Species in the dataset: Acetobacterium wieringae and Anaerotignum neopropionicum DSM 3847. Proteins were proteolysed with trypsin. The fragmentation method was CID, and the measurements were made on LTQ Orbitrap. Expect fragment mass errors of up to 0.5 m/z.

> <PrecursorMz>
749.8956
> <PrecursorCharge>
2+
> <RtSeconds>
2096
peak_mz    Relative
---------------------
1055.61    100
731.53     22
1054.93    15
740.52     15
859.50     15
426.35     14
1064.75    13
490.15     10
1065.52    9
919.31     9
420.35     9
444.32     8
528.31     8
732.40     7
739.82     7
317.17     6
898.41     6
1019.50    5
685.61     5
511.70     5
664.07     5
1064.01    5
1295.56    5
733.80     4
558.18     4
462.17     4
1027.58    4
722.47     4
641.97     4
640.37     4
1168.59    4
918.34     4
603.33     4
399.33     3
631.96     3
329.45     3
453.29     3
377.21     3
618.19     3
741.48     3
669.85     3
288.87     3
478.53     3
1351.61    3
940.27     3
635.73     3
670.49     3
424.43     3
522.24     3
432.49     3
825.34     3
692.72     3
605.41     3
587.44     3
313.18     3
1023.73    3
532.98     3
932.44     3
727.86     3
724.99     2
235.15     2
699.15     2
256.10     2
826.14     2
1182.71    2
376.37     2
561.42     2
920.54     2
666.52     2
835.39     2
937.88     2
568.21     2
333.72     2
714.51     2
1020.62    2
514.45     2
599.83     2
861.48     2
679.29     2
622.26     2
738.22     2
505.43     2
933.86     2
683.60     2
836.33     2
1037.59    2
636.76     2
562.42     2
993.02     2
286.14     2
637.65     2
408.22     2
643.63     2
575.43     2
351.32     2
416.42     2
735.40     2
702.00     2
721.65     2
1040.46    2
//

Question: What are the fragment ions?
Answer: 317.17 is y3, 561.42 is y5, 731.53 is y7, 859.50 is y9, 1055.61 is y11, 444.32 is b5, 640.37 is b7, 825.34 is b10, 1182.71 is b13, 1295.56 is b14, 1037.59 is y11-H2O, 256.10 is b3-H2O, 313.18 is b4-H2O, 426.35 is b5-H2O, 622.26 is b7-H2O, 679.29 is b8-H2O, 732.40 is y7 13C

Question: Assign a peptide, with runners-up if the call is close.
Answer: SEGGLPVGAGLEDLGK (very high, 99%)

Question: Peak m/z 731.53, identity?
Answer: Ion y7 is the peak at m/z 731.53: the last 7 residues (GLEDLGK), charge 1+.

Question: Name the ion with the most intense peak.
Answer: The peak at m/z 1055.61 is assigned to y11, which represents the last 11 residues (PVGAGLEDLGK), charge 1+.

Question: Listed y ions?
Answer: y3, y5, y7, y9 and y11.

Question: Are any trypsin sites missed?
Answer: None were missed.